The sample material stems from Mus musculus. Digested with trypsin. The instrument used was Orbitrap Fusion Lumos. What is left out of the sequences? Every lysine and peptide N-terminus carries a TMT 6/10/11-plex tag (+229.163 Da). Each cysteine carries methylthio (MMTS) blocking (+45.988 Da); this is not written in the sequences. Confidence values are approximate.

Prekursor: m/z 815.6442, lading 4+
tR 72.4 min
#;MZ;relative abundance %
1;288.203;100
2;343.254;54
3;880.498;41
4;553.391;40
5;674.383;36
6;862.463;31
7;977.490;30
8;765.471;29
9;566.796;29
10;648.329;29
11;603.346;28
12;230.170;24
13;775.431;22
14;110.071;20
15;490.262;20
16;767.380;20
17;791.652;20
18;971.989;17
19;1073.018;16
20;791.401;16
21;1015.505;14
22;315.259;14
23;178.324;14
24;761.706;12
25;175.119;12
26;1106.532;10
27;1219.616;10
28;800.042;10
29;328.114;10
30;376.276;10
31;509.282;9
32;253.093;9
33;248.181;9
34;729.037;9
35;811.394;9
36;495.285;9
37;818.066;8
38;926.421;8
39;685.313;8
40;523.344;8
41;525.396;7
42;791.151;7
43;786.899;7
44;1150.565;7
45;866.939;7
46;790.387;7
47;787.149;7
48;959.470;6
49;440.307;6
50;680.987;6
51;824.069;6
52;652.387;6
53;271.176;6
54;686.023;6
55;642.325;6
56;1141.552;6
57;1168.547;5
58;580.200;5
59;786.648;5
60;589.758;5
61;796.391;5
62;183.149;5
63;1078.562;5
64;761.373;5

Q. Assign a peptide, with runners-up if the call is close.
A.
* LPLPDDHDLS[Phospho]DRELDLEDSTALSDLR [0.99]

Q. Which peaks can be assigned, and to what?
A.
mz,ion
110.071,imm(H)
175.119,y1
230.170,cleaved tag
253.093,internal-DH
271.176,y2-NH3
288.203,y2
315.259,a1
328.114,internal-PDD
343.254,b1
440.307,b2
490.262,y4
509.282,b7++
525.396,a3
553.391,b3
566.796,b8++
580.200,internal-PDDHD
603.346,y5
674.383,y6
680.987,b15+++
765.471,b5
775.431,y7
791.151,p-H3PO4++++
791.401,p-H3PO4++++ 13C
791.652,p-H3PO4++++ 13C2
800.042,b18+++
811.394,p-NH3++++
862.463,y8
866.939,y15++
880.498,b6
971.989,b15-H3PO4++
977.490,y9
1015.505,y18-H3PO4++
1073.018,y19-H3PO4++
1106.532,y10
1141.552,y20-H3PO4++
1150.565,b18-H3PO4++
1219.616,y11

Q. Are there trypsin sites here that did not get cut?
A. The sequence shows 1: after R12.